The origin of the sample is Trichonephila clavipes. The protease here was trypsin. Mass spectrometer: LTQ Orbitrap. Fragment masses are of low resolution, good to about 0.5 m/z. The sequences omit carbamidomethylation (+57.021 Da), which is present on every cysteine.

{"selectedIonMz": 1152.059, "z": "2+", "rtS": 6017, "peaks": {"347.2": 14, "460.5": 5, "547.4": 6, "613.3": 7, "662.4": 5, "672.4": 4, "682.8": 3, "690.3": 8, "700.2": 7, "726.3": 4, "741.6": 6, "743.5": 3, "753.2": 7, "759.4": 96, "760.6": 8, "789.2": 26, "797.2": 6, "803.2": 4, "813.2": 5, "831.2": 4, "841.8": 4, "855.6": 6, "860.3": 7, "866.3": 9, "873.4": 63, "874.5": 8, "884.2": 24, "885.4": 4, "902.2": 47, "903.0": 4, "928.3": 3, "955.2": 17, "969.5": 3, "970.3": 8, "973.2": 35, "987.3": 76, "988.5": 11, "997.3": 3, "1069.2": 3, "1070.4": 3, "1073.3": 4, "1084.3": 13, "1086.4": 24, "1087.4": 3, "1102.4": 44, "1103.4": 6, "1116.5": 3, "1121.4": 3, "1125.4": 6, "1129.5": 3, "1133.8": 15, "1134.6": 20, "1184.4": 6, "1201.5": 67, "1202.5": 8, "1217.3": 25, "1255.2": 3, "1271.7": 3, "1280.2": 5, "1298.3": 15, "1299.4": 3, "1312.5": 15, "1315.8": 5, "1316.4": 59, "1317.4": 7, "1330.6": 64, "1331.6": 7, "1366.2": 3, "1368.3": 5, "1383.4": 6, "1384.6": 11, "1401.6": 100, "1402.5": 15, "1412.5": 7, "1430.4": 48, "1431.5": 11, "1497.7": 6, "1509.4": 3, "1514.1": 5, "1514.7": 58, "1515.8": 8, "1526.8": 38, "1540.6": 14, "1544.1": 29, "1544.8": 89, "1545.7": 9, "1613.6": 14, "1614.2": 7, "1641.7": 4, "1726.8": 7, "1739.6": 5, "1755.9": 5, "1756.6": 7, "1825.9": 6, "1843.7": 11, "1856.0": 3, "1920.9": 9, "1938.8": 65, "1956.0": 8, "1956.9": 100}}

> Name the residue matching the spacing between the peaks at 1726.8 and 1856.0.
The peaks are 129.2 apart, matching glutamate (E) with residue mass 129.0.

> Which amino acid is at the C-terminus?
K, lysine.

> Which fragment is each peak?
1401.6: y13; 1956.9: b19; 759.4: y7; 1544.8: b15; 987.3: y9; 1201.5: y11; 1938.8: b19-H2O; 1330.6: y12; 873.4: y8; 1316.4: b13; 1514.7: y14; 1430.4: b14; 902.2: b9; 1102.4: b11; 973.2: b10; 789.2: b8; 1217.3: b12; 884.2: b9-H2O; 1086.4: y10; 955.2: b10-H2O; 1298.3: b13-H2O; 1402.5: y13 iso1; 1312.5: y12-H2O; 347.2: y3; 1613.6: y15; 1084.3: b11-H2O; 988.5: y9 iso1; 1431.5: b14 iso1; 1843.7: b18; 1384.6: y13-NH3; 1545.7: b15 iso1; 874.5: y8 iso1; 1202.5: y11 iso1; 690.3: b7; 1515.8: y14 iso1; 970.3: y9-NH3; 1726.8: y16; 1317.4: b13 iso1; 1412.5: b14-H2O; 1756.6: b17; 1331.6: y12 iso1; 1497.7: y14-NH3; 1383.4: y13-H2O; 1184.4: y11-NH3; 1103.4: b11 iso1; 1825.9: b18-H2O; 547.4: y5; 1739.6: b17-NH3; 885.4: b9-H2O iso1; 903.0: b9 iso1; 1641.7: b16; 1856.0: y17; 1087.4: y10 iso1; 1299.4: b13-H2O iso1; 1116.5: y21++

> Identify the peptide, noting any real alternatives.
1. ASSMAELVIAEDVNNPDSIAEK - high, 99%